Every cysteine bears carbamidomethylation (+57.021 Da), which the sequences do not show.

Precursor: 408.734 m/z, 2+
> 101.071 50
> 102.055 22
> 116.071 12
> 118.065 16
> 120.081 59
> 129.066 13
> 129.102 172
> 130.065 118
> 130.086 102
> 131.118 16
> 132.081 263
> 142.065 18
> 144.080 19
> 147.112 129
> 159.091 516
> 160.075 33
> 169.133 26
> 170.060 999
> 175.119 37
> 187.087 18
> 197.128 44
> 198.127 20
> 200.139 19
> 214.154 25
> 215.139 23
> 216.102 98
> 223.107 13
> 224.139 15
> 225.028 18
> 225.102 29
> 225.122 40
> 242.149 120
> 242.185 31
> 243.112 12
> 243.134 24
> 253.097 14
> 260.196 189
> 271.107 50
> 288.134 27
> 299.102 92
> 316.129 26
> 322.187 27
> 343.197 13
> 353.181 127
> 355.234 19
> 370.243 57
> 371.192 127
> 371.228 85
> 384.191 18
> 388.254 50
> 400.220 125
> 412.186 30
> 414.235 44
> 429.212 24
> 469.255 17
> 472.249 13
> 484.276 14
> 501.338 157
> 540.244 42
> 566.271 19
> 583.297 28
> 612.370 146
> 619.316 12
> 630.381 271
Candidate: WELAGLK
Assignment confidence: medium, 75%
Measured neutral mass: 815.453 Da
Peak assignments:
m/z 147.112: y1
m/z 260.196: y2
m/z 388.254: y4
m/z 501.338: y5
m/z 630.381: y6
m/z 316.129: b2
m/z 429.212: b3
m/z 129.102: y1-H2O
m/z 130.086: y1-NH3
m/z 242.185: y2-H2O
m/z 370.243: y4-H2O
m/z 371.228: y4-NH3
m/z 612.370: y6-H2O
m/z 288.134: a2
m/z 400.220: precursor-NH3 2+
m/z 242.149: LAG internal
m/z 355.234: LAGL internal
m/z 371.192: ELAG internal
m/z 102.055: imm(E)
m/z 159.091: imm(W)

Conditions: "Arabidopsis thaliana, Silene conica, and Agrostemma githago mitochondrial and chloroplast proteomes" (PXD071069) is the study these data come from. Digested with trypsin. MS instrument: Q Exactive HF | fragmentation: HCD.